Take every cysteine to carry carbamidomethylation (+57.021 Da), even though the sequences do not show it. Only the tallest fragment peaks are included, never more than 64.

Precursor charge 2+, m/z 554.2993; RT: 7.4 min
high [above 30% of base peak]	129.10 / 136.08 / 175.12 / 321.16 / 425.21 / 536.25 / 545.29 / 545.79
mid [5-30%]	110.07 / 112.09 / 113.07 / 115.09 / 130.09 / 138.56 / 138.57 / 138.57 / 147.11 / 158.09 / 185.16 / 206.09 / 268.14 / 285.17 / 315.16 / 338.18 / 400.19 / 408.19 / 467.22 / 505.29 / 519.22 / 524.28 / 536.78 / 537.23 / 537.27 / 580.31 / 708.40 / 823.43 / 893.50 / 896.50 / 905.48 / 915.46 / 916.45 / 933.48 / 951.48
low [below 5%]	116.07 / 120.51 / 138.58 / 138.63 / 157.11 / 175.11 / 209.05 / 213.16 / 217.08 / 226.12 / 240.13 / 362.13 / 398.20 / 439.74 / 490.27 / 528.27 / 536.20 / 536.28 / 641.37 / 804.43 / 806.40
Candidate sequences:
1. QRDKLYER [99%]
Formula: C47H78N16O15; Error: +0.7 ppm; Explained intensity: 52%; Bonds covered: 7 of 7; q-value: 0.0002; Precursor neutral mass: 1106.584 Da; Order not fixed by the main ion series: none
Explained peaks: 112.09 [R-NH3 immonium]; 136.08 [Y immonium]; 157.11 [y1-H2O]; 158.09 [y1-NH3]; 175.12 [y1]; 268.14 [b2-NH3]; 285.17 [b2]; 400.19 [b3]; 467.22 [y3]; 490.27 [y7++]; 545.29 [p-H2O++]; 545.79 [p-NH3++]; 580.31 [y4]; 641.37 [b5]; 708.40 [y5]; 804.43 [b6]; 806.40 [y6-NH3]; 823.43 [y6]; 905.48 [a7]; 915.46 [b7-H2O]; 916.45 [b7-NH3]; 933.48 [b7]

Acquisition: Taxon: Homo sapiens. Recorded for this sample: material: right atrium biopsy; clinical group: mitral valve regurgitation; fraction: 1. The proteins had been digested by trypsin. Run on Q Exactive, fragmented with HCD.